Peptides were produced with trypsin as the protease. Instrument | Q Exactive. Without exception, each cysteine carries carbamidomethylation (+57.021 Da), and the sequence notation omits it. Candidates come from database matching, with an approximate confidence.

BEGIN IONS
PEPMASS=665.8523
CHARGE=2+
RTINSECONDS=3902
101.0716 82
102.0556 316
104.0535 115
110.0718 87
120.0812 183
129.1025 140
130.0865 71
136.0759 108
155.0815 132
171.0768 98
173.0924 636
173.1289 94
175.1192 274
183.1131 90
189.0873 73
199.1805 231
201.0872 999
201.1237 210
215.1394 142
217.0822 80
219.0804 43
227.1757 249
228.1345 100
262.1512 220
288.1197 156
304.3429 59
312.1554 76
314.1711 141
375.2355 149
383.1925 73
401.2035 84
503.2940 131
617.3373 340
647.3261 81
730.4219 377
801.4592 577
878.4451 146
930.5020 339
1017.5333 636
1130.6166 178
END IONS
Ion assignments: {"175.1192": "y1", "262.1512": "y2", "375.2355": "y3", "503.2940": "y4", "617.3373": "y5", "730.4219": "y6", "801.4592": "y7", "930.5020": "y8", "1017.5333": "y9", "1130.6166": "y10", "201.0872": "b2", "314.1711": "b3", "401.2035": "b4", "383.1925": "b4-H2O", "173.0924": "a2", "173.1289": "int. LS-CO", "183.1131": "int. LS-H2O", "189.0873": "int. SE-CO", "201.1237": "int. LS", "217.0822": "int. SE", "228.1345": "int. LN", "288.1197": "int. SEA", "101.0716": "imm Q", "102.0556": "imm E"}
Proposed peptide: AELSEALNQISR (confidence 99%)
Formula: C55H95N17O21 | Cleavages seen: 10 of 11 | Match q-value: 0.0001 | Neutral mass: 1329.690 Da